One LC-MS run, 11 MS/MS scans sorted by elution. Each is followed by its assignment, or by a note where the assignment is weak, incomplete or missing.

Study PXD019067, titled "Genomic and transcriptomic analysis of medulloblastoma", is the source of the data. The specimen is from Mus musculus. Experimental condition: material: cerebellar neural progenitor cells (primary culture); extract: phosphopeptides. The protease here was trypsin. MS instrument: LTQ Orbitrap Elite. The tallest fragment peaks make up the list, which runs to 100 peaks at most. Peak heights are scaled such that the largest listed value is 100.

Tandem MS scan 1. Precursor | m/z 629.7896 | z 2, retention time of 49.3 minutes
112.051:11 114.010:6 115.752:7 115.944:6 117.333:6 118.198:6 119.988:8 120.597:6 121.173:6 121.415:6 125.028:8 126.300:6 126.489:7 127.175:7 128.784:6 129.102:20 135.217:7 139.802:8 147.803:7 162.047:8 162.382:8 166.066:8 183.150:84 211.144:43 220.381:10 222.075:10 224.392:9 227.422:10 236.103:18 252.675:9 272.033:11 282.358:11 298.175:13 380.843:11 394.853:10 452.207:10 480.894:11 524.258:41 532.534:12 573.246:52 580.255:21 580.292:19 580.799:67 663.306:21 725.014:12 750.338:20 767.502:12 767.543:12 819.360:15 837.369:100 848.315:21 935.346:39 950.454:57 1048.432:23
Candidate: LPISSGS[Phospho]TSSSR
P(correct): 25%
Other candidates: LPISSGSTSS[Phospho]SR, probability 15%; LPISSGSTS[Phospho]SSR, probability 15%; LPISSGSTSSS[Phospho]R, probability 15%; another sequence or form, probability 30%
Marked peaks for the leading candidate: a2+ at 183.150, b2+ at 211.144, int(PIS) at 298.175, y11-H3PO4++ at 524.258, y11++ at 573.246, parent-H3PO4++ at 580.799, y7-H3PO4+ at 663.306, y8-H3PO4+ at 750.338, y9-H3PO4+ at 837.369, y8+ at 848.315, y9+ at 935.346, y10-H3PO4+ at 950.454, y10+ at 1048.432

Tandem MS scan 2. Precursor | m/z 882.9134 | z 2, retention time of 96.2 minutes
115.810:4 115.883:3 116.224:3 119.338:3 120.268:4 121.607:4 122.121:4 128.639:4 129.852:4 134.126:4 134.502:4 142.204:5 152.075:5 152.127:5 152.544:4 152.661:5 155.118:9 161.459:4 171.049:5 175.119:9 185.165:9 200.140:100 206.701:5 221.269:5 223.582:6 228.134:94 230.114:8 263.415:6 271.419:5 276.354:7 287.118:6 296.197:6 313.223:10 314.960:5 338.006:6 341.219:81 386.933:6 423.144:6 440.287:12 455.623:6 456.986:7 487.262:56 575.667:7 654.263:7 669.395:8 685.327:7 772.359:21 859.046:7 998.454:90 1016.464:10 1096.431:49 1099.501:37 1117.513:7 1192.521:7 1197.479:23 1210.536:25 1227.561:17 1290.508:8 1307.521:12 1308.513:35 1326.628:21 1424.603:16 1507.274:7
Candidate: NILVQTPESES[Phospho]PQSR
P(correct): 98%
Other candidates: none found
Explained intensity: 74%; Bond coverage: 8 of 14; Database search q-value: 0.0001; Protein: E3 ubiquitin-protein ligase TRIM9 (Trim9, Q8C7M3); Position in protein: 36-50; Residues whose order the peaks leave open: N1-I2, P7-E10, P12-S14
Marked peaks: y1+ at 175.119, a2+ at 200.140, b2+ at 228.134, int(QT) at 230.114, a3+ at 313.223, b3+ at 341.219, b4+ at 440.287, y4+ at 487.262, y5+ at 654.263, b6+ at 669.395, y6-H3PO4+ at 685.327, y7-H3PO4+ at 772.359, y9-H3PO4+ at 998.454, y9+ at 1096.431, y10-H3PO4+ at 1099.501, y10+ at 1197.479, y11-H3PO4+ at 1227.561, y11-H2O+ at 1307.521, y11-NH3+ at 1308.513, y12-H3PO4+ at 1326.628, y12+ at 1424.603

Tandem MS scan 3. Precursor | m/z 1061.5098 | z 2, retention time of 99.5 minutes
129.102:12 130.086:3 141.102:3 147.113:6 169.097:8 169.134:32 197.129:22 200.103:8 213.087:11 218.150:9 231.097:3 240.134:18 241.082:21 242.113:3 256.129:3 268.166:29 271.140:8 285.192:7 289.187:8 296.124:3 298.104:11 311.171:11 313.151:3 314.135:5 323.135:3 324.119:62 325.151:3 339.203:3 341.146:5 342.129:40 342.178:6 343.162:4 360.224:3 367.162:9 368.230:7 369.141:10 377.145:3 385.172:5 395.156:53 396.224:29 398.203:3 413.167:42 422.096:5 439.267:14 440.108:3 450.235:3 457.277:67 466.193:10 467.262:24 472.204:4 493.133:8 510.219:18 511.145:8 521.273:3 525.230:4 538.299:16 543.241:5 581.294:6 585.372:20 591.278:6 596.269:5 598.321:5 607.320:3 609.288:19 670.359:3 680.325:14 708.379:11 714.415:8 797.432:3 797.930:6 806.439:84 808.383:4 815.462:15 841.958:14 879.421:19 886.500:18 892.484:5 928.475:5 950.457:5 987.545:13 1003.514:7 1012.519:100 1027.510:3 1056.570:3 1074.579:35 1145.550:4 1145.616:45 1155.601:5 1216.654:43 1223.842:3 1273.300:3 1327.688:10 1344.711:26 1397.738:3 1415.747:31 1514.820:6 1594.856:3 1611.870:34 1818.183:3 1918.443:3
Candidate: [Acetyl]-S[Phospho]ETAPVAQAASTATEKPAAAK
P(correct): 98%
Other candidates: none found
Explained intensity: 78%; Bond coverage: 19 of 20; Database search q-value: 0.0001; Protein: Histone H1.1 (H1-1, P43275); Position in protein: 2-22; Residues whose order the peaks leave open: S1-E2
Marked peaks: y1-H2O+ at 129.102, y1-NH3+ at 130.086, int(AP-CO) at 141.102, y1+ at 147.113, int(AP) at 169.097, int(PV-CO) at 169.134, int(PV) at 197.129, int(AQ) at 200.103, int(ET-H2O) at 213.087, y2+ at 218.150, int(ET) at 231.097, int(PAA) at 240.134, b2-H3PO4+ at 241.082, int(APV) at 268.166, int(AQA) at 271.140, y3+ at 289.187, int(PAAA) at 311.171, int(APVA) at 339.203, b3-H3PO4+ at 342.129, int(AQAA) at 342.178, y4+ at 360.224, int(KPAA) at 368.230, int(PVAQ) at 396.224, b4-H3PO4+ at 413.167, b3-H2O+ at 422.096, b3+ at 440.108, y5+ at 457.277, int(PVAQA) at 467.262, b4-H2O+ at 493.133, b5-H3PO4+ at 510.219, b4+ at 511.145, int(PVAQAA) at 538.299, y6+ at 585.372, b6-H3PO4+ at 609.288, b7-H3PO4+ at 680.325, y15++ at 708.379, y7+ at 714.415, y17-H2O++ at 797.432, y17-NH3++ at 797.930, y17++ at 806.439, b8-H3PO4+ at 808.383, y8+ at 815.462, y18++ at 841.958, b9-H3PO4+ at 879.421, y9+ at 886.500, y19++ at 892.484, b10-H3PO4+ at 950.457, y10+ at 987.545, parent-H3PO4++ at 1012.519, y11-H2O+ at 1056.570, y11+ at 1074.579, y12+ at 1145.616, y13+ at 1216.654, y14-NH3+ at 1327.688, y14+ at 1344.711, y15-H2O+ at 1397.738, y15+ at 1415.747, y16+ at 1514.820, y17-NH3+ at 1594.856, y17+ at 1611.870

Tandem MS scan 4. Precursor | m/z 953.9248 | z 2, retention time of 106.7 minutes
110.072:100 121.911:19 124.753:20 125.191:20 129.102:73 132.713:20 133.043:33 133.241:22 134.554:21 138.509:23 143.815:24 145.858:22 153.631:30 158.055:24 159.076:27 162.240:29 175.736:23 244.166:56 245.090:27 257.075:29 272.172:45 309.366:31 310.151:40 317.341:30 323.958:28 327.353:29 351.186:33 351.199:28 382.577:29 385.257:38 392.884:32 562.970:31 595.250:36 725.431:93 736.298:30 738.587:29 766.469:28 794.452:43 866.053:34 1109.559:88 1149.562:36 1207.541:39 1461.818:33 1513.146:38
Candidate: GLC[Carbamidomethyl]SGPGAGEES[Phospho]PAATLPR
P(correct): 90%
Other candidates: none found
Explained intensity: 24%; Bond coverage: 4 of 18; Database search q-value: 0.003; Protein: Membrane-associated progesterone receptor component 2 (Pgrmc2, Q80UU9); Position in protein: 73-91; Residues whose order the peaks leave open: G1-A8, G9-S12, P13-T16, P18-R19
Marked peaks: Imm-C(cam) at 133.043, y2+ at 272.172, y3+ at 385.257, y7+ at 725.431, y8-H3PO4+ at 794.452, y11-H3PO4+ at 1109.559, y11+ at 1207.541

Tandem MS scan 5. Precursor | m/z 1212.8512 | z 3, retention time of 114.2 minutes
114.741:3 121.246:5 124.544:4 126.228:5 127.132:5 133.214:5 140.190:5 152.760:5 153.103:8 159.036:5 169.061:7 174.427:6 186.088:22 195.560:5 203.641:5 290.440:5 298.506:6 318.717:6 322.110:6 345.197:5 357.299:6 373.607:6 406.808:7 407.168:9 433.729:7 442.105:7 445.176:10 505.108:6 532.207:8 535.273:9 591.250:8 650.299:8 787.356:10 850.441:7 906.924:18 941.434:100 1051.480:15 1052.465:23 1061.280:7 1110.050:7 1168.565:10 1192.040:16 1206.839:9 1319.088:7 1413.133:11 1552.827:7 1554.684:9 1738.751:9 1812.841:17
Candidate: GQNGEDLSTGGAS[Phospho]PSAEGEPMSESLVQPGHDSEATK
P(correct): 80%
Other candidates: GQNGEDLS[Phospho]TGGASPSAEGEPMSESLVQPGHDSEATK, probability 5%; another sequence or form, probability 15%
Protein: Protein HEXIM1 (Hexim1, Q8R409); Position in protein: 91-126
Marked peaks for the leading candidate: b2-NH3+ at 169.061, b2+ at 186.088, int(PGHD) at 407.168, int(EPMS) at 445.176, int(PMSES) at 532.207, y5+ at 535.273, y6+ at 650.299, y7+ at 787.356, y17++ at 906.924, y9+ at 941.434, y10-H2O+ at 1051.480, y10-NH3+ at 1052.465, y11+ at 1168.565, y23++ at 1192.040, parent-H2O+++ at 1206.839, y27-H3PO4++ at 1319.088, y29-H3PO4++ at 1413.133, y17+ at 1812.841

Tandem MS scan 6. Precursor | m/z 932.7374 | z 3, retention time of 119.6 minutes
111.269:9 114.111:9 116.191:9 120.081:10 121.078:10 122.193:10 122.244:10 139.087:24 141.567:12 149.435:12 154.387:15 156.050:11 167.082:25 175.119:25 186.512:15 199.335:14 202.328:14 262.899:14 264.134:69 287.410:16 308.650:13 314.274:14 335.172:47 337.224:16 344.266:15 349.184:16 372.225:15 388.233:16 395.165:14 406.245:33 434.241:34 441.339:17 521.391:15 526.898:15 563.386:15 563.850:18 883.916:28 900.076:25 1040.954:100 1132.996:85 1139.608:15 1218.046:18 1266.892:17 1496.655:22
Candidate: S[Phospho]PPAVPSPPSSTDHSSQFANFNDSSR
P(correct): 90%
Other candidates: none found
Explained intensity: 50%; Bond coverage: 6 of 25; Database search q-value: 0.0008; Protein: Probable helicase with zinc finger domain (Helz, Q6DFV5); Position in protein: 1636-1661; Residues whose order the peaks leave open: S1-P3, A4-V5, P6-S7, P8-D13, H14-D23
Marked peaks: Imm-F at 120.081, b2-H3PO4+ at 167.082, y1+ at 175.119, b3-H3PO4+ at 264.134, b4-H3PO4+ at 335.172, y3+ at 349.184, b5-H3PO4+ at 434.241, parent-H3PO4+++ at 900.076, y19++ at 1040.954, y21++ at 1132.996, y23++ at 1218.046, y13+ at 1496.655

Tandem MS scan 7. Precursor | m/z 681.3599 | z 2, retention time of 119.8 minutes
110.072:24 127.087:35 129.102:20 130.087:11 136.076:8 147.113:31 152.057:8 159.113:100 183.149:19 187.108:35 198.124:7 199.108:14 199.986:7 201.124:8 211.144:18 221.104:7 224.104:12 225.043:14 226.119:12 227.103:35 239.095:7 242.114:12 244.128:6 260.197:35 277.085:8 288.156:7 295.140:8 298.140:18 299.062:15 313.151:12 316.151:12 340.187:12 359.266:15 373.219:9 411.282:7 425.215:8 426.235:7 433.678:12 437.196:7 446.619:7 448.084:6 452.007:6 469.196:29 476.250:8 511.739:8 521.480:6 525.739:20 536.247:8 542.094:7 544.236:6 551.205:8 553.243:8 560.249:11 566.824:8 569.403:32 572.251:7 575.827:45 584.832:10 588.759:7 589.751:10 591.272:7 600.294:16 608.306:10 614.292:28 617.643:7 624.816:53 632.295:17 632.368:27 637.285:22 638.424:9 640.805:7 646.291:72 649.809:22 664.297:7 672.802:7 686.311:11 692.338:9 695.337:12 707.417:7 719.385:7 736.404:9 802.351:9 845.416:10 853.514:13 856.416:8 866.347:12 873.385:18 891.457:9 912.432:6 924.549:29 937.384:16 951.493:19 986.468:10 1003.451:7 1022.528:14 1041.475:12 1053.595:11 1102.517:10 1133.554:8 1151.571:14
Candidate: LPEASQS[Phospho]PLVLK
P(correct): 99%
Other candidates: none found
Explained intensity: 34%; Bond coverage: 9 of 11; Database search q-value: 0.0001; Protein: Metastasis-associated protein MTA1 (Mta1, Q8K4B0); Position in protein: 516-527; Residues whose order the peaks leave open: S5-Q6, P8-L9
Marked peaks: y1-H2O+ at 129.102, y1-NH3+ at 130.087, y1+ at 147.113, a2+ at 183.149, b2+ at 211.144, y2+ at 260.197, int(PEA) at 298.140, b3+ at 340.187, y3+ at 359.266, y8++ at 476.250, y5+ at 569.403, y11-H3PO4++ at 575.827, b6-H2O+ at 608.306, y11++ at 624.816, parent-H3PO4++ at 632.368, y6-H3PO4+ at 638.424, b7-H3PO4+ at 695.337, y6+ at 736.404, y8-H3PO4+ at 853.514, y9-H3PO4+ at 924.549, y8+ at 951.493, b9+ at 1003.451, y9+ at 1022.528, y10-H3PO4+ at 1053.595, b10+ at 1102.517, y10-H2O+ at 1133.554, y10+ at 1151.571

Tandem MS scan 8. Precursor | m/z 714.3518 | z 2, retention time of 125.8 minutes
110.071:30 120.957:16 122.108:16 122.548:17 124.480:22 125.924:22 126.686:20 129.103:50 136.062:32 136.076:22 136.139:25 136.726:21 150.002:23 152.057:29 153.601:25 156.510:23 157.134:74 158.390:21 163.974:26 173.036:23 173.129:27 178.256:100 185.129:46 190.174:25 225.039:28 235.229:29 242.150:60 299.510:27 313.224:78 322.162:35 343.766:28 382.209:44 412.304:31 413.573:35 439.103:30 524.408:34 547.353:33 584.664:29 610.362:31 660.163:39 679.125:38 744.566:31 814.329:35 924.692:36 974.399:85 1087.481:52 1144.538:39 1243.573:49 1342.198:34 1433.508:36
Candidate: ALGVISNFQSS[Phospho]PK
P(correct): 70%
Other candidates: ALGVISNFQS[Phospho]SPK, probability 15%; another sequence or form, probability 15%
Protein: Transmembrane and coiled-coil domains protein 1 (Tmcc1, Q69ZZ6); Position in protein: 400-412
Marked peaks for the leading candidate: y1-H2O+ at 129.103, a2+ at 157.134, b2+ at 185.129, b3+ at 242.150, y8+ at 974.399, y9+ at 1087.481, y11+ at 1243.573

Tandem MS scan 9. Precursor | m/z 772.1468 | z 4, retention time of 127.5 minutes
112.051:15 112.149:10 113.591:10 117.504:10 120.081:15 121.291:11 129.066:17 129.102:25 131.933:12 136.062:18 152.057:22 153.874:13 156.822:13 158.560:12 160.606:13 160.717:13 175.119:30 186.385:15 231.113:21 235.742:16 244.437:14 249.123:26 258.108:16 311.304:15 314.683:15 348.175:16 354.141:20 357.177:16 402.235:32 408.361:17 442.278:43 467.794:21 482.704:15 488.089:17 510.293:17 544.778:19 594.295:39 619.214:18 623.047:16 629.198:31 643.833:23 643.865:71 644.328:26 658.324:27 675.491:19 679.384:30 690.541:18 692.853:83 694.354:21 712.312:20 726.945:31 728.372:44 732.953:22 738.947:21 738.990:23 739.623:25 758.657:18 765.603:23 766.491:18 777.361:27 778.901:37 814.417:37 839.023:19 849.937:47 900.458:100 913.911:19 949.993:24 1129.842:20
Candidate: AKGS[Phospho]PKPAAVEAVTAAGSQHIQTLTDEVTK
P(correct): 60%
Other candidates: another sequence or form, probability 40%
Marked peaks: b3-H2O++ at 120.081, y1-H2O+ at 129.102, b12++ at 594.295, b13++ at 643.833, b14++ at 694.354, y14++ at 778.901, y15++ at 814.417, y16++ at 849.937, y17++ at 900.458, y18++ at 949.993

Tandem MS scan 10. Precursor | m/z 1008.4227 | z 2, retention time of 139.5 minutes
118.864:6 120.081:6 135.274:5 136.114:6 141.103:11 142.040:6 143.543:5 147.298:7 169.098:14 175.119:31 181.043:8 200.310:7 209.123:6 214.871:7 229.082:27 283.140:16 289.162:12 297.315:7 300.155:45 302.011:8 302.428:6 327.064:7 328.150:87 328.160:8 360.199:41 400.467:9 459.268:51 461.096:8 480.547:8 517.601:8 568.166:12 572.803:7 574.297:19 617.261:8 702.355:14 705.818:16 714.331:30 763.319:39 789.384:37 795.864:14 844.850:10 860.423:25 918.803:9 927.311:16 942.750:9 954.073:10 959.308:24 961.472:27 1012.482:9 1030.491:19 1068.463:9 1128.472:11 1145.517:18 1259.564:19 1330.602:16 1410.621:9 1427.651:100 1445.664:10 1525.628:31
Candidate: [Acetyl]-ADVYPANDS[Phospho]TASQDVANR
P(correct): 98%
Other candidates: none found
Explained intensity: 73%; Bond coverage: 13 of 17; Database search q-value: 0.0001; Residues whose order the peaks leave open: A1-D2, P5-D8
Marked peaks: int(PA-CO) at 141.103, int(PA) at 169.098, y1+ at 175.119, b2+ at 229.082, int(PAN) at 283.140, y2+ at 289.162, a3+ at 300.155, b3+ at 328.150, y3+ at 360.199, y4+ at 459.268, y5+ at 574.297, y6+ at 702.355, y14-H3PO4++ at 714.331, y14++ at 763.319, y7+ at 789.384, y15-H3PO4++ at 795.864, y15++ at 844.850, y8+ at 860.423, y9+ at 961.472, y10-H3PO4+ at 1030.491, y10+ at 1128.472, y11-H3PO4+ at 1145.517, y12-H3PO4+ at 1259.564, y13-H3PO4+ at 1330.602, y14-H3PO4+ at 1427.651, y14+ at 1525.628

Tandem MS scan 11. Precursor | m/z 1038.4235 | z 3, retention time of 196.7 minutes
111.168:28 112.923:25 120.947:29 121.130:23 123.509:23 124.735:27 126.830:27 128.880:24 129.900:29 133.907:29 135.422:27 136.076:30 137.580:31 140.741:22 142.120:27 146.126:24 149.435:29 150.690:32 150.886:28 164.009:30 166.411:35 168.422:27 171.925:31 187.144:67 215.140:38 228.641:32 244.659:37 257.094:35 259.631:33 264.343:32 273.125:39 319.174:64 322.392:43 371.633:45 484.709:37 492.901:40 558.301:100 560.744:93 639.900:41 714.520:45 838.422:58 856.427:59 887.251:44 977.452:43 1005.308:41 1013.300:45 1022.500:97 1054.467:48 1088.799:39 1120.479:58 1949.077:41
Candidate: TISIDENM[Oxidation]EPS[Phospho]PTGDFYPS[Phospho]PNSPAAGSR
P(correct): 20%
Other candidates: TISIDENM[Oxidation]EPS[Phospho]PTGDFYPSPNS[Phospho]PAAGSR, probability 15%; TIS[Phospho]IDENM[Oxidation]EPSPTGDFYPS[Phospho]PNSPAAGSR, probability 5%; TISIDENM[Oxidation]EPSPTGDFY[Phospho]PS[Phospho]PNSPAAGSR, probability 5%; another sequence or form, probability 55%
Marked peaks for the leading candidate: Imm-Y at 136.076, a2+ at 187.144, b2+ at 215.140, y3+ at 319.174, y6+ at 558.301, y11++ at 560.744, y9-H2O+ at 838.422, y9+ at 856.427, y11-H3PO4+ at 1022.500, y11+ at 1120.479